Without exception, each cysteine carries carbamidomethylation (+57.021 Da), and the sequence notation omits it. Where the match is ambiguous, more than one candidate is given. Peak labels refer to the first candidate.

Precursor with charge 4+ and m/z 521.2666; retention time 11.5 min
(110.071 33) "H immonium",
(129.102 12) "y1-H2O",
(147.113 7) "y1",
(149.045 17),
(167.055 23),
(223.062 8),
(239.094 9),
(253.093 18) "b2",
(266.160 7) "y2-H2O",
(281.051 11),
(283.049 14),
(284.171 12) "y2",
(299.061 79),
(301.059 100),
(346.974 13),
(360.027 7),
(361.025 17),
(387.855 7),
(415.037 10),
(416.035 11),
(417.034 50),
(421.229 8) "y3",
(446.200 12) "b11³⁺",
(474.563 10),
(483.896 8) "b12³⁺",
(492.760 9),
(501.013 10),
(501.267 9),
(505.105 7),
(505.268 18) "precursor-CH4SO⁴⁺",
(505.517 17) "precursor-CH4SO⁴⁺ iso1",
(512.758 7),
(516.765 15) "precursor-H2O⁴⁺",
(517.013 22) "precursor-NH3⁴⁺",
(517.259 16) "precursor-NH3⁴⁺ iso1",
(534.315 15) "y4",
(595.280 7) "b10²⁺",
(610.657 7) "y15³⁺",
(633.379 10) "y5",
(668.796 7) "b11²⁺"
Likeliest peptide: DHDKSKGHFHM[+15.9949]IVIHHK (confidence 0.99)
Modifications: oxidation on M11 | Monoisotopic mass: 2081.0377 Da | Backbone bonds with an ion: 8 of 16 | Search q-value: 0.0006 | Source protein: Semenogelin-2 (SEMG2, Q02383) | Position in protein: 115-131 | Species: Homo sapiens

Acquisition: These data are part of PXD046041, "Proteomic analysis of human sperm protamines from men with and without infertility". Sample: Homo sapiens. Sample conditions: material: sperm; extract: acid-extracted protamines, gel bands of protamine 1 and 2. Peptides were produced with trypsin as the protease. Measurements were performed with Orbitrap Fusion Lumos as the instrument.